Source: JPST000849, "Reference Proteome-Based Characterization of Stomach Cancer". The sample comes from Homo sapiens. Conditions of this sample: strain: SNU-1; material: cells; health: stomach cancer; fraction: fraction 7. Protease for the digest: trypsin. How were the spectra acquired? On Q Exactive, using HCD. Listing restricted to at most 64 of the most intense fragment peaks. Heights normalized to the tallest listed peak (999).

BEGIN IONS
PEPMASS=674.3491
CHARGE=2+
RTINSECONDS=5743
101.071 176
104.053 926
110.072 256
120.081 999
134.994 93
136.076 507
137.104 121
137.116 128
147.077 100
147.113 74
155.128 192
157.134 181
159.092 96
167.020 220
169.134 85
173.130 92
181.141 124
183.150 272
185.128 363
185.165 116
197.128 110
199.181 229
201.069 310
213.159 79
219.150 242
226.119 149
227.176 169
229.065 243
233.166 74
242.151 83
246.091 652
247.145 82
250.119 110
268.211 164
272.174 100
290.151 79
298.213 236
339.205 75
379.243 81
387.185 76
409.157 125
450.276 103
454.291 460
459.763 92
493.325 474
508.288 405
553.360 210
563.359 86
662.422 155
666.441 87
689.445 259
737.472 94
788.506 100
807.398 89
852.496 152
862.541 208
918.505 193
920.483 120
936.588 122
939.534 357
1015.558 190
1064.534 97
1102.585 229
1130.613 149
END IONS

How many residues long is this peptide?
11 amino acid residues.

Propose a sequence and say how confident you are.
MNYSDAIVWLK[Label:13C(6)15N(2)]
Confidence: very strong, 99%
Alternatives: none

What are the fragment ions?
y1: 155.128
y2: 268.211
y3: 454.291
y4: 553.360
y5: 666.441
y6: 737.472
y7: 852.496
y8: 939.534
y9: 1102.585
b2: 246.091
b3: 409.157
y1-H2O: 137.116
b2-NH3: 229.065
int. SDAI: 387.185
M immonium: 104.053
Y immonium: 136.076
W immonium: 159.092